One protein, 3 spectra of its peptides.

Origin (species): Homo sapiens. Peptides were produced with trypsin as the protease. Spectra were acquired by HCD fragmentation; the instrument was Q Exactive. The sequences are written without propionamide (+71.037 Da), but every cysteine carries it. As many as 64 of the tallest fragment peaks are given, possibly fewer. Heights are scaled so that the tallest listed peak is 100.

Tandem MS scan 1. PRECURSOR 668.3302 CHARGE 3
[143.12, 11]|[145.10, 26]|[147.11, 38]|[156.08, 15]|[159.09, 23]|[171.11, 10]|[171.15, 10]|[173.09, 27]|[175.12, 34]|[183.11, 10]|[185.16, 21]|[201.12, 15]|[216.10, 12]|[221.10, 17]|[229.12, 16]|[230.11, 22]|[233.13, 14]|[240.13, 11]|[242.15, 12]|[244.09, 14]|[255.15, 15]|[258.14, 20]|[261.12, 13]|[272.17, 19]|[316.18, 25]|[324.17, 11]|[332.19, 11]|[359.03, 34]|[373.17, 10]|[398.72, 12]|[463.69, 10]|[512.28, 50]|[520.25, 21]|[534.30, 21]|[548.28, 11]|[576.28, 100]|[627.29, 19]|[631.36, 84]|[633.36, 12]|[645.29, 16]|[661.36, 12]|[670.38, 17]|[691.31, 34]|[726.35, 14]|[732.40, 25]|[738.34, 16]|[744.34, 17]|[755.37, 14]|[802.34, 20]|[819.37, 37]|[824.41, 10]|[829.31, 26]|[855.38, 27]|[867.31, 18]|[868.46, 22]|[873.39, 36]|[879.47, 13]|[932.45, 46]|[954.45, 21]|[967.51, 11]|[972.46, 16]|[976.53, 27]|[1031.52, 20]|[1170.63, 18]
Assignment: TAGAGTGEVEVVIQDPM(ox)GQK (firm)
Peak annotations:
m/z 147.11: y1
m/z 332.19: y3
m/z 576.28: y5
m/z 691.31: y6
m/z 819.37: y7
m/z 932.45: y8
m/z 1031.52: y9
m/z 173.09: b2
m/z 230.11: b3
m/z 645.29: b8
m/z 873.39: b10
m/z 972.46: b11
m/z 258.14: y2-NH3
m/z 512.28: y5-CH4SO
m/z 755.37: y7-CH4SO
m/z 802.34: y7-NH3
m/z 967.51: y9-CH4SO
m/z 726.35: b9-H2O
m/z 855.38: b10-H2O
m/z 954.45: b11-H2O
m/z 145.10: a2
m/z 216.10: GTG internal

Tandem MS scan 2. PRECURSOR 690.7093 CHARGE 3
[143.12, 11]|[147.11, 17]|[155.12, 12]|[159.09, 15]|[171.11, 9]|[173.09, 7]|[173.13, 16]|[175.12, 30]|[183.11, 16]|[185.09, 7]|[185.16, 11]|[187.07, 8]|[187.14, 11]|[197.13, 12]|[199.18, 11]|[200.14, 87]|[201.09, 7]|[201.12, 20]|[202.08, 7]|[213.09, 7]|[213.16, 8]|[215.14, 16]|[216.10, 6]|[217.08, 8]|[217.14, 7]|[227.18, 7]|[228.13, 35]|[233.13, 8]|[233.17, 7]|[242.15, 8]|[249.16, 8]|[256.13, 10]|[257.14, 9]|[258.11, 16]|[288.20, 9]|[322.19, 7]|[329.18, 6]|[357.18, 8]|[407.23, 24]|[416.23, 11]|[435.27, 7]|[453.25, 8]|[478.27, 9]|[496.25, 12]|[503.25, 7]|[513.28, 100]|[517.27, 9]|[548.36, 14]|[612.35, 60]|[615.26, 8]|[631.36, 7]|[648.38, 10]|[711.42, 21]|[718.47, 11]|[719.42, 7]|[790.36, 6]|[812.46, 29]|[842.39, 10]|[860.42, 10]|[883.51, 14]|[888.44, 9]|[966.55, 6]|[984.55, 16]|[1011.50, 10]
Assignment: NISETDLSLLTATVVPPSGR (firm)
Peak annotations:
m/z 175.12: y1
m/z 416.23: y4
m/z 513.28: y5
m/z 257.14: y5++
m/z 612.35: y6
m/z 711.42: y7
m/z 812.46: y8
m/z 984.55: y10
m/z 228.13: b2
m/z 496.25: y5-NH3
m/z 966.55: y10-H2O
m/z 842.39: b8-H2O
m/z 200.14: a2
m/z 173.09: TA internal
m/z 173.13: IS-CO internal
m/z 183.11: IS-H2O internal
m/z 185.09: PS internal
m/z 187.14: LT-CO internal
m/z 197.13: VP internal
m/z 199.18: LL-CO internal
m/z 201.12: IS internal
m/z 215.14: LT internal
m/z 217.08: SE internal
m/z 227.18: LL internal

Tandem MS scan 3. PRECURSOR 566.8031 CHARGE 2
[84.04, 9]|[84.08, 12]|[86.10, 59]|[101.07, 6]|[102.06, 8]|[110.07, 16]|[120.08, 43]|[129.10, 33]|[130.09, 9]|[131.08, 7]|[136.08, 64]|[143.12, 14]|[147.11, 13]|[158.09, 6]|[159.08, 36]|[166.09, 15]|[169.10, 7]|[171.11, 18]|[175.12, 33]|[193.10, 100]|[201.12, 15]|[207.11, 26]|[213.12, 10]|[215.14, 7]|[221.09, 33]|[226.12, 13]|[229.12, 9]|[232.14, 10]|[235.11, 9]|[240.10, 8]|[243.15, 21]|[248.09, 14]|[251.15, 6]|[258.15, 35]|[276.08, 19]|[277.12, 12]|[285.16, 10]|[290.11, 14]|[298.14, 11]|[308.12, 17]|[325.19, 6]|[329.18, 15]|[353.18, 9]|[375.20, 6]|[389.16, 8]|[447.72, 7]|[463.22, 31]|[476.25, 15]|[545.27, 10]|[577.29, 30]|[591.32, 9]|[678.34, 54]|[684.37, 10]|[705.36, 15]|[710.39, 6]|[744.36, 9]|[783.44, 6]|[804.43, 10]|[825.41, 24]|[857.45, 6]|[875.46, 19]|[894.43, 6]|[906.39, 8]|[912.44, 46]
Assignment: TGVAVNKPAEF (firm)
Peak annotations:
m/z 166.09: y1
m/z 463.22: y4
m/z 591.32: y5
m/z 705.36: y6
m/z 353.18: y6++
m/z 804.43: y7
m/z 875.46: y8
m/z 159.08: b2
m/z 258.15: b3
m/z 329.18: b4
m/z 277.12: y2-H2O
m/z 857.45: y8-H2O
m/z 131.08: a2
m/z 285.16: AVN internal
m/z 298.14: PAE internal
m/z 84.04: imm(E-H2O)
m/z 84.08: imm(K-NH3)
m/z 102.06: imm(E)
m/z 120.08: imm(F)

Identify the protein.
Filamin-A (FLNA, P21333).